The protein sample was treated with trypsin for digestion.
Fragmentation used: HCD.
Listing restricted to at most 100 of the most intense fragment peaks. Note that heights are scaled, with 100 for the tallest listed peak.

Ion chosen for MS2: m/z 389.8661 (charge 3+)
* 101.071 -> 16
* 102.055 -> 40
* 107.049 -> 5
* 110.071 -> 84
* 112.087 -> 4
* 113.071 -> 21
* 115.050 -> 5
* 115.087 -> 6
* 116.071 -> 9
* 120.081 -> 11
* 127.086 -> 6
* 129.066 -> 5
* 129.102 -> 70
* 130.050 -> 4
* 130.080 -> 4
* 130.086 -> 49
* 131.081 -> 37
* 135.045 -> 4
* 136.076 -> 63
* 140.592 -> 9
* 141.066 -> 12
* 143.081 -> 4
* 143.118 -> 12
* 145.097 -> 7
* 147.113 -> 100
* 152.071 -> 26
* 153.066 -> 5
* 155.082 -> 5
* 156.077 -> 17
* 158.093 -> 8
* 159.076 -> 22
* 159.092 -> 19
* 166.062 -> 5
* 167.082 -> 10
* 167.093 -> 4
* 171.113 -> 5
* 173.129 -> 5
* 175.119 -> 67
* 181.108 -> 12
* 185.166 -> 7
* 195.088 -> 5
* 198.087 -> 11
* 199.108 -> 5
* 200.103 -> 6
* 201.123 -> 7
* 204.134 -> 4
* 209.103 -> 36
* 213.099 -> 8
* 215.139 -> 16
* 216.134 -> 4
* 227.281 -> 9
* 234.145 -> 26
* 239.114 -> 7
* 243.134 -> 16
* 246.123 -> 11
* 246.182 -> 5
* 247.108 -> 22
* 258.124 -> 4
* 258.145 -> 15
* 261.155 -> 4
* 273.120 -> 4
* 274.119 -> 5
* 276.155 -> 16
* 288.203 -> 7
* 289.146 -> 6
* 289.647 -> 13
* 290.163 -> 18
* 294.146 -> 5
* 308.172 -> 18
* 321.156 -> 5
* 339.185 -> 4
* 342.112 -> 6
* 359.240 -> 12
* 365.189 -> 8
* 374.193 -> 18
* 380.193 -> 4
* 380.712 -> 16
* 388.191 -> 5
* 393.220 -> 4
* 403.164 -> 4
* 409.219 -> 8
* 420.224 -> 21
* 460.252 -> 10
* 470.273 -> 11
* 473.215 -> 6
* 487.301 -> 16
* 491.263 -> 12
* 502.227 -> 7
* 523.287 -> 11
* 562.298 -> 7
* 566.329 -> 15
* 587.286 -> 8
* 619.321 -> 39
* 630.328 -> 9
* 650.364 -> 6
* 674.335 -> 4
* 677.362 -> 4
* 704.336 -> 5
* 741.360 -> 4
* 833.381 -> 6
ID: HAVTEAS[Dehydrated]PM[Oxidation]VK [0.60]; or HAVTE[Dehydrated]ASPM[Oxidation]VK [0.25]; or anything else [0.15]
The fragments leave the site open.
Neutral mass: 1166.576 Da
Identified fragments under the best match: 147.113 (y1); 246.182 (y2); 393.220 (y3); 630.328 (y6); 380.193 (y7^2); 209.103 (b2); 308.172 (b3); 409.219 (b4); 388.191 (b8^2); 129.102 (y1-H2O); 130.086 (y1-NH3); 566.329 (y6-CH4SO); 741.360 (y7-H2O); 290.163 (b3-H2O); 181.108 (a2); 102.055 (imm. E); 110.071 (imm. H)